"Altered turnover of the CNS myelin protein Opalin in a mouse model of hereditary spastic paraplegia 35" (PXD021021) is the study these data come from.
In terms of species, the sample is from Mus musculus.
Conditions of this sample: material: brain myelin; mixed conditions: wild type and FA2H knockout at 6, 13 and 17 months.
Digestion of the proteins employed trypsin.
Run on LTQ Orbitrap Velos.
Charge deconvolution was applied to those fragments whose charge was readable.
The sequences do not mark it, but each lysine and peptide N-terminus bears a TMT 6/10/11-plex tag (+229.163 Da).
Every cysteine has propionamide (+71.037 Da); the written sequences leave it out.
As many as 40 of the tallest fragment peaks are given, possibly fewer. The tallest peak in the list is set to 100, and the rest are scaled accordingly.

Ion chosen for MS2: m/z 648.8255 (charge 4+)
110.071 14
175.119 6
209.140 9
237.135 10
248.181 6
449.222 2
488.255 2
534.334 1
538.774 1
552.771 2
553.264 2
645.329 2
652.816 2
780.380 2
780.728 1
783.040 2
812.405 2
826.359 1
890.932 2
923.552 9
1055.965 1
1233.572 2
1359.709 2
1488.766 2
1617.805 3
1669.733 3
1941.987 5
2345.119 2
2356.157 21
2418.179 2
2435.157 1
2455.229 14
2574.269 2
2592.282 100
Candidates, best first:
1) HVQSMYEEAYSDYLKDR (prob. 90%)
Formula: C109[13C]8H176N26[15N]2O36S | Calculated mass: 2591.2732 Da | Mass error: -0.1 ppm | Bond coverage: 7 of 16 | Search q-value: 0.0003 | Protein match: Tetraspanin-2 (Tspan2, Q922J6) | Taxon: Mus musculus | Neutral mass: 2591.273 Da | Order taken from the database: H1-M5, Y10-D12, Y13-D16
Peaks accounted for:
- 110.071: H immonium
- 175.119: y1
- 488.255: b6 2+
- 552.771: b7 2+
- 652.816: b9 2+
- 826.359: b12-H2O 2+
- 890.932: y12 2+
- 923.552: y5
- 1233.572: b8
- 1359.709: y9
- 1488.766: y10
- 1617.805: y11
- 1669.733: b12
- 2418.179: b16
- 2592.282: p